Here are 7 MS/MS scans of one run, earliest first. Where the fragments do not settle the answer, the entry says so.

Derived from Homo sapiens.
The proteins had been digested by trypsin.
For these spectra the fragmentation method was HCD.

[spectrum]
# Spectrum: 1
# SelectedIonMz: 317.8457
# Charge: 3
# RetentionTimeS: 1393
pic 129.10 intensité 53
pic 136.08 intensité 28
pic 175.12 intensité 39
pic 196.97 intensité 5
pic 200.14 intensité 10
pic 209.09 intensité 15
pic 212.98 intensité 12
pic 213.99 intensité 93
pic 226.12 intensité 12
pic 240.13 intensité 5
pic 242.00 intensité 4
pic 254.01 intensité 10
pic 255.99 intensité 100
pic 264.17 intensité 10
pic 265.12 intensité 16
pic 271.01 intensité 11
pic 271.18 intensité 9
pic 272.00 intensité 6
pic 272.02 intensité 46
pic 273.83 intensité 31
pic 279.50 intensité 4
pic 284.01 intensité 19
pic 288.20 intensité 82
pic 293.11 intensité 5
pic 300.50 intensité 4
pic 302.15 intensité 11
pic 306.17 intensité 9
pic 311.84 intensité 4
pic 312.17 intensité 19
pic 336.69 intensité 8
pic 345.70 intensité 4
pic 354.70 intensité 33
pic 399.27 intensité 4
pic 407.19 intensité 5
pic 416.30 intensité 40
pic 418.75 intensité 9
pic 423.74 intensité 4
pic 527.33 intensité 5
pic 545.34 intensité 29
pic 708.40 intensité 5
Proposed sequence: DKYEKLR (prob. 99%)
Modifications: none
Backbone bonds with an ion: 6 of 6
Explained peaks: 175.12 is y1 | 288.20 is y2 | 416.30 is y3 | 545.34 is y4 | 708.40 is y5 | 354.70 is y5++ | 418.75 is y6++ | 279.50 is y6+++ | 407.19 is b3 | 271.18 is y2-NH3 | 399.27 is y3-NH3 | 200.14 is y3-NH3++ | 527.33 is y4-H2O | 264.17 is y4-H2O++ | 345.70 is y5-H2O++ | 226.12 is b2-H2O | 311.84 is precursor-H2O+++ | 312.17 is precursor-NH3+++ | 265.12 is YE-CO internal | 293.11 is YE internal | 136.08 is immonium Y

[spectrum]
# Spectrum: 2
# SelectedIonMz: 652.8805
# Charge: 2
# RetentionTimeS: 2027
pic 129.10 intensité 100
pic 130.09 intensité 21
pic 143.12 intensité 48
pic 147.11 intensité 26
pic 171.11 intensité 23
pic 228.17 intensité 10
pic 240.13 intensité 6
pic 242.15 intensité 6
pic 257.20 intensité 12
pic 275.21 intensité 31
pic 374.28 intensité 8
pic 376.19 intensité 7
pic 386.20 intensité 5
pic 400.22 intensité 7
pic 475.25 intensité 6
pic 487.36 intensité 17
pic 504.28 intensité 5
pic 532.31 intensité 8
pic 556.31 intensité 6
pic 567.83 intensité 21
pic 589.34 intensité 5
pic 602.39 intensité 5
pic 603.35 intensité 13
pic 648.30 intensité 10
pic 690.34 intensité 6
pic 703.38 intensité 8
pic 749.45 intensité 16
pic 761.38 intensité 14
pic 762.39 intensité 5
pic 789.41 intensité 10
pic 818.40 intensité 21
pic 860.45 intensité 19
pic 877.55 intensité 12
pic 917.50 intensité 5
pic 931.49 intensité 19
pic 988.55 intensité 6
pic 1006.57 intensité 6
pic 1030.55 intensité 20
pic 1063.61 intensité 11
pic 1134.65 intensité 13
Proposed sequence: GIAGEKFDIVKK (prob. 99%)
Modifications: none
Backbone bonds with an ion: 9 of 11
Explained peaks: 147.11 is y1 | 275.21 is y2 | 374.28 is y3 | 487.36 is y4 | 602.39 is y5 | 749.45 is y6 | 877.55 is y7 | 1063.61 is y9 | 532.31 is y9++ | 1134.65 is y10 | 567.83 is y10++ | 171.11 is b2 | 242.15 is b3 | 556.31 is b6 | 703.38 is b7 | 818.40 is b8 | 931.49 is b9 | 1030.55 is b10 | 129.10 is y1-H2O | 130.09 is y1-NH3 | 257.20 is y2-H2O | 143.12 is a2 | 228.17 is VK internal | 376.19 is FDI internal | 386.20 is AGEK internal | 475.25 is FDIV internal | 504.28 is KFDI internal

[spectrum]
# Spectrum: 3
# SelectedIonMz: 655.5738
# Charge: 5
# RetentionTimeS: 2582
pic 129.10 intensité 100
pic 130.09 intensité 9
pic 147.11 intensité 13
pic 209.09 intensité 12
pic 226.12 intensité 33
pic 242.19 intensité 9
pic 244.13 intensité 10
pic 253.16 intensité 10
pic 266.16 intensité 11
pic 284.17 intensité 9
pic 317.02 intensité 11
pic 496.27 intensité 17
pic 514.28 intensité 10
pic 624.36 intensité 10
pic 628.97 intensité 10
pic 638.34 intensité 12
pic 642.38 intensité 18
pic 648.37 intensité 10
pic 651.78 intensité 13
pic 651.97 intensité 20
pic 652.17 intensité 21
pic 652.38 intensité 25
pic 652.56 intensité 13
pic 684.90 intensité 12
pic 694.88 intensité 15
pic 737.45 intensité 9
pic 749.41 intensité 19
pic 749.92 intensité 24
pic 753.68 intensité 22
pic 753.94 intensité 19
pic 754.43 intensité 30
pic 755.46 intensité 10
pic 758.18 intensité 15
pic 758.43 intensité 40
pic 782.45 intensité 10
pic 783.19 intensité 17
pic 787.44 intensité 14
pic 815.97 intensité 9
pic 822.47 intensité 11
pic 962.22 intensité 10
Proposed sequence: DKYEKLRGDVAIKLKFLEENKIKVMHK at M+1 (prob. 75%) or DKYEKLRGDVAIKLKFLEEN(deam)KIKVMHK (prob. 15%)
Explained peaks (best match): 147.11 is y1 | 284.17 is y2 | 514.28 is y4 | 642.38 is y5 | 755.46 is y6 | 684.90 is y11++ | 758.43 is y12++ | 822.47 is y13++ | 244.13 is b2 | 638.34 is b11++ | 694.88 is b12++ | 129.10 is y1-H2O | 130.09 is y1-NH3 | 266.16 is y2-H2O | 496.27 is y4-H2O | 749.41 is y12-H2O++ | 226.12 is b2-H2O | 749.92 is b13-H2O++ | 651.78 is precursor-H2O^5 | 651.97 is precursor-NH3^5 | 242.19 is KL internal | 652.17 is precursor-NH3^5 isotope | 652.38 is precursor-NH3^5 2nd isotope

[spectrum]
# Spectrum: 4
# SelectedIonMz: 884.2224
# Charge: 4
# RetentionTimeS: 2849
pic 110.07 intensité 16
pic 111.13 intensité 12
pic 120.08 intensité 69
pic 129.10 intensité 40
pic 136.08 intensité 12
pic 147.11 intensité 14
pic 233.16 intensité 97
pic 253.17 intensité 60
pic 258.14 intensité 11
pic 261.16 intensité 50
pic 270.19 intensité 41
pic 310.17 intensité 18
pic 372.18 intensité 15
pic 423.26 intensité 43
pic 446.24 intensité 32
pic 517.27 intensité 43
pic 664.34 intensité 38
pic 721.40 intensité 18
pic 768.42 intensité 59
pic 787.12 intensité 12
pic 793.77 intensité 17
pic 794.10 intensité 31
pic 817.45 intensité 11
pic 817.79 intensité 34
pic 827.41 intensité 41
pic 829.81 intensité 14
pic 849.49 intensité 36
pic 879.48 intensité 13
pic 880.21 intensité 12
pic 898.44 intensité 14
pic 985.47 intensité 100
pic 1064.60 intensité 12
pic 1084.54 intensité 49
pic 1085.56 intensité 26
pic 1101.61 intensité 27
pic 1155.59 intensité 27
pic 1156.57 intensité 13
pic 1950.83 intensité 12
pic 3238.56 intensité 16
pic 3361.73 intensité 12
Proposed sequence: FLEENKIKVM(ox)HKQLLLFHNAVSAYFAGNQK (prob. 90%)
Modifications: oxidation on M10
Backbone bonds with an ion: 11 of 29
Explained peaks: 147.11 is y1 | 446.24 is y4 | 517.27 is y5 | 664.34 is y6 | 827.41 is y7 | 898.44 is y8 | 985.47 is y9 | 1084.54 is y10 | 1155.59 is y11 | 261.16 is b2 | 1064.60 is b17++ | 793.77 is b19+++ | 817.45 is b20+++ | 879.48 is b22+++ | 129.10 is y1-H2O | 258.14 is y2-NH3 | 233.16 is a2 | 372.18 is ENK internal | 110.07 is immonium H | 120.08 is immonium F | 136.08 is immonium Y | 794.10 is b19+++ isotope

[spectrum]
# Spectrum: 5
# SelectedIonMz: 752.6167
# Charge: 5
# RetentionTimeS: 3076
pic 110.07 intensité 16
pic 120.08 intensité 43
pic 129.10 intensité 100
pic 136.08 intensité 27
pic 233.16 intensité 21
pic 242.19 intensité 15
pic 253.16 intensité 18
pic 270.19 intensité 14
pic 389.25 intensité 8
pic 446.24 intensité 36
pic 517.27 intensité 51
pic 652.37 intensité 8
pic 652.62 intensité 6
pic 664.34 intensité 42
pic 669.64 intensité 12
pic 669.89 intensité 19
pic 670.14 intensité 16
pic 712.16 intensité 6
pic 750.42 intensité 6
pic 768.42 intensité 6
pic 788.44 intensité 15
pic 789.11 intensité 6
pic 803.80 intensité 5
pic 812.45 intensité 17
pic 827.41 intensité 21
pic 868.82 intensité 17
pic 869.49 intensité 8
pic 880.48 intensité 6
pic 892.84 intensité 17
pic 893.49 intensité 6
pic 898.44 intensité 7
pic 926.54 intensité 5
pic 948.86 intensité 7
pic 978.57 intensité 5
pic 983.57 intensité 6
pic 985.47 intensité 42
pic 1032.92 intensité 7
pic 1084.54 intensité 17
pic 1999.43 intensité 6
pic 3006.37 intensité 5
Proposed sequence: LKFLEENKIKVMHKQLLLFHNAVSAYFAGNQK (prob. 90%)
Modifications: none
Backbone bonds with an ion: 9 of 31
Explained peaks: 446.24 is y4 | 517.27 is y5 | 664.34 is y6 | 827.41 is y7 | 898.44 is y8 | 985.47 is y9 | 1084.54 is y10 | 242.19 is b2 | 389.25 is b3 | 129.10 is y1-H2O | 110.07 is immonium H | 120.08 is immonium F | 136.08 is immonium Y

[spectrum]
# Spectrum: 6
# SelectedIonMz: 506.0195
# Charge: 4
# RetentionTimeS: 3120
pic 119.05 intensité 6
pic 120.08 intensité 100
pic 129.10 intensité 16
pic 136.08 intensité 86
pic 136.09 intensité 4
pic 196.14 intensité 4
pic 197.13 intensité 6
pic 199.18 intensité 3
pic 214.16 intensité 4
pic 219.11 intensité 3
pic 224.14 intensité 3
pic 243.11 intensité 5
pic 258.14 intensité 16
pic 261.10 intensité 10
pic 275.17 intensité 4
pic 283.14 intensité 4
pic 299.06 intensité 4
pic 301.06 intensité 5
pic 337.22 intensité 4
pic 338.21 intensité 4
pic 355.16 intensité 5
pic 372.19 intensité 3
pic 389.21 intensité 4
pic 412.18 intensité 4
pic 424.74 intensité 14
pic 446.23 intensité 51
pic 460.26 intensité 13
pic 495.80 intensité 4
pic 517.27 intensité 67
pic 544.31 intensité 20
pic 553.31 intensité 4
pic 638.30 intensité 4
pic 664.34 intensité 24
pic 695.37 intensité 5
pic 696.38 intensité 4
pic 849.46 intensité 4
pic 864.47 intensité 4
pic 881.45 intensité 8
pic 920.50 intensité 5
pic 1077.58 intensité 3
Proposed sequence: QLLLFHNAVSAYFAGNQK (prob. 90%)
Modifications: none
Backbone bonds with an ion: 5 of 17
Explained peaks: 275.17 is y2 | 389.21 is y3 | 446.23 is y4 | 517.27 is y5 | 664.34 is y6 | 129.10 is y1-H2O | 258.14 is y2-NH3 | 372.19 is y3-NH3 | 881.45 is y16-H2O++ | 224.14 is b2-H2O | 337.22 is b3-H2O | 338.21 is b3-NH3 | 849.46 is b7-NH3 | 424.74 is b7-H2O++ | 920.50 is b8-NH3 | 460.26 is b8-H2O++ | 553.31 is b10-H2O++ | 214.16 is a2 | 219.11 is FA internal | 243.11 is NQ internal | 120.08 is immonium F | 136.08 is immonium Y

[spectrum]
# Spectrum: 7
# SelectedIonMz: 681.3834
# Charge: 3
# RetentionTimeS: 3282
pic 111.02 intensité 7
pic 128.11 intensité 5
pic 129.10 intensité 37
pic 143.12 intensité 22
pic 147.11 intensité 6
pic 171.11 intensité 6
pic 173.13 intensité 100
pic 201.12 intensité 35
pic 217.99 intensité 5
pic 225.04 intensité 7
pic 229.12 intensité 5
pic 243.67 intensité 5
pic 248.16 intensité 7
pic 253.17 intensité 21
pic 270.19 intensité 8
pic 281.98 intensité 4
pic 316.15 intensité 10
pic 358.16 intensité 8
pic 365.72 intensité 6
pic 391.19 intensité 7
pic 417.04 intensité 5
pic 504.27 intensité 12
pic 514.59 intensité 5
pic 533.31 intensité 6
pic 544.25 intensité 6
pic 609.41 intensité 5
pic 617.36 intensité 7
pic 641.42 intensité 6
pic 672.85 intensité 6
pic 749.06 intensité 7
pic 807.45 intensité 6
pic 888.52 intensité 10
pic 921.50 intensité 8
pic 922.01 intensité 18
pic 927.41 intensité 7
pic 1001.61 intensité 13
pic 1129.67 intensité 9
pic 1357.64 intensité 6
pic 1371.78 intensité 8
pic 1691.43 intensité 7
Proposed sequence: TVDLELELQIELLRETK (prob. 99%)
Modifications: none
Backbone bonds with an ion: 10 of 16
Explained peaks: 147.11 is y1 | 248.16 is y2 | 533.31 is y4 | 888.52 is y7 | 1001.61 is y8 | 1129.67 is y9 | 1371.78 is y11 | 807.45 is y13++ | 921.50 is y15++ | 201.12 is b2 | 316.15 is b3 | 129.10 is y1-H2O | 173.13 is a2 | 229.12 is DL internal | 270.19 is LR internal | 358.16 is DLE internal | 922.01 is y15++ isotope